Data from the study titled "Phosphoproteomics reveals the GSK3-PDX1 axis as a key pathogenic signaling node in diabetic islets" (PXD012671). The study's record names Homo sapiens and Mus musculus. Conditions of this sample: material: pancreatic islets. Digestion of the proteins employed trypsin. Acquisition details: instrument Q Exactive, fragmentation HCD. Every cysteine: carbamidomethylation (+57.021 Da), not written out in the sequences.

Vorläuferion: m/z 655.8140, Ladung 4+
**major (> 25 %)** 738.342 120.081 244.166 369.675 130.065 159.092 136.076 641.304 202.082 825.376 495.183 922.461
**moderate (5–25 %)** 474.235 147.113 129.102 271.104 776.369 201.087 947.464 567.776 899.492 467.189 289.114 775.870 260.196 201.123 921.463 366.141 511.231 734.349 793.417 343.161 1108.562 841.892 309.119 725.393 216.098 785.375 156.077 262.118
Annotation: {"imm F": 120.081, "y1-H2O": 129.102, "y1": 147.113, "imm W": 159.092, "int(SI)": 201.123, "int(TN)": 216.098, "y2": 244.166, "b2": 262.118, "int(PN(-17.03)GG)": 309.119, "int(PN(-17.03)GGG)": 366.141, "y8^2": 369.675, "int(PN(-17.03)GGGE)": 495.183, "b10^2": 511.231, "b11^2": 567.776, "b12^2": 641.304, "b13^2": 734.349, "y8": 738.342, "b14-H2O^2": 775.870, "b14-H2O^2 iso1": 776.369, "y9": 825.376, "b15^2": 841.892}
Best match: FNGGGHINHSIFWTNLSPN(-17.03)GGGEPK (prob. 35%)
Precursor neutral mass: 2619.227 Da